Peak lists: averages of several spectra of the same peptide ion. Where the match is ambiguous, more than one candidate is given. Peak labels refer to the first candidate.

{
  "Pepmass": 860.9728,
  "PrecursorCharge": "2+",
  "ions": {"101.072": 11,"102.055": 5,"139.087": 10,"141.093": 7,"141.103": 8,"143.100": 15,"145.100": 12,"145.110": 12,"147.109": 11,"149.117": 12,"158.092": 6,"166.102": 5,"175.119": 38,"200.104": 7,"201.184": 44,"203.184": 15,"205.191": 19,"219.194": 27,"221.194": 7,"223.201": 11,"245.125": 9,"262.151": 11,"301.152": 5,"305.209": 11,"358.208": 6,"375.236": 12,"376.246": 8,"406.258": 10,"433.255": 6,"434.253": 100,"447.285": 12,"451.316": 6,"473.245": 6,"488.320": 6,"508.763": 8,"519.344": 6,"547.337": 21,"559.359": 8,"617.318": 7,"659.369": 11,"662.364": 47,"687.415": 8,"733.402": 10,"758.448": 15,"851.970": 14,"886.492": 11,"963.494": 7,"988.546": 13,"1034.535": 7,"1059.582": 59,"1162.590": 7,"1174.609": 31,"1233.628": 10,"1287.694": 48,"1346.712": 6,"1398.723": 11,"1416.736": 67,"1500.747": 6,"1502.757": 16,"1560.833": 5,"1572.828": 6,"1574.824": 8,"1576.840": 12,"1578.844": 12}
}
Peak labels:
m/z 175.119: y1
m/z 262.151: y2
m/z 375.236: y3
m/z 488.320: y4
m/z 559.359: y5
m/z 687.415: y6
m/z 758.448: y7
m/z 988.546: y9
m/z 1059.582: y10
m/z 1174.609: y11
m/z 1287.694: y12
m/z 434.253: b1
m/z 547.337: b2
m/z 662.364: b3
m/z 733.402: b4
m/z 963.494: b6
m/z 1034.535: b7
m/z 1162.590: b8
m/z 1233.628: b9
m/z 1346.712: b10
m/z 158.092: y1-NH3
m/z 245.125: y2-NH3
m/z 358.208: y3-NH3
m/z 406.258: a1
m/z 519.344: a2
m/z 851.970: p-H2O^2
m/z 200.104: AQ internal
m/z 301.152: TAQ internal
m/z 101.072: immonium Q
m/z 102.055: immonium E
m/z 305.209: cleaved tag
Suggested sequence: (itraq8)-ELDAETAQAIISR
Chance of being right: 0.99
Explained intensity: 56% | Bond coverage: 11 of 12 | Order taken from the database: E5-T6

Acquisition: The sample was obtained from Escherichia coli. Fragmentation technique: HCD.